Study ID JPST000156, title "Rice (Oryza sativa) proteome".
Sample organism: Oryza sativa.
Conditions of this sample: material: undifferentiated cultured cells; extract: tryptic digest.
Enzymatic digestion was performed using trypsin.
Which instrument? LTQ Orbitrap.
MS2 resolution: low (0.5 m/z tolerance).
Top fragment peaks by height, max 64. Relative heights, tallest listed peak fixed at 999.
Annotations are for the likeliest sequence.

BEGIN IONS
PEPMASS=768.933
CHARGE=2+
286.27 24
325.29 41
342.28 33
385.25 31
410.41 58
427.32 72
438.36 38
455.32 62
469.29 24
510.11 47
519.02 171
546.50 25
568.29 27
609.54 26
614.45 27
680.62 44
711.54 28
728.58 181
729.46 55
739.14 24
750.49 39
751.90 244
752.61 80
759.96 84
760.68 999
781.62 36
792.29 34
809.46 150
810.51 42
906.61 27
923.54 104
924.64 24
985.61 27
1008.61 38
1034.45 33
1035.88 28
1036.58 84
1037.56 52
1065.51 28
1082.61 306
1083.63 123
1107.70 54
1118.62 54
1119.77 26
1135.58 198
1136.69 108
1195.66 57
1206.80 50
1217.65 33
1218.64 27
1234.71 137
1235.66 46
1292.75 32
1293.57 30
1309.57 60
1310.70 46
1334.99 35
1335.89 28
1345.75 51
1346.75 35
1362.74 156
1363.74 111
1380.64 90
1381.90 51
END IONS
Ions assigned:
614.45 y5
728.58 y6 +N
985.61 y9 +GAE
1082.61 y10 +P
1195.66 y11 +L
1380.64 y13 +AN
342.28 b3 +RAN
455.32 b4 +L
809.46 b8
923.54 b9 +N
1036.58 b10 +L
519.02 b10^2
1135.58 b11 +V
1234.71 b12 +V
1362.74 b13 +Q
385.25 y3-NH3
1065.51 y10-NH3
1292.75 y12-NH3
325.29 b3-NH3
438.36 b4-NH3
1118.62 b11-NH3
1217.65 b12-NH3
1345.75 b13-NH3
427.32 a4
1008.61 a10
759.96 parent-H2O^2
729.46 y6+i
810.51 b8+i
924.64 b9+i
1037.56 b10+i
1083.63 y10+i
1119.77 b11-NH3+i
1136.69 b11+i
1218.64 b12-NH3+i
1235.66 b12+i
1293.57 y12-NH3+i
1346.75 b13-NH3+i
Best hit: RANLPGAENLVVQR, probability 99%
Modifications: none | Formula: C65H113N23O20 | Calculated monoisotopic mass: 1535.8532 Da | Matched intensity: 56%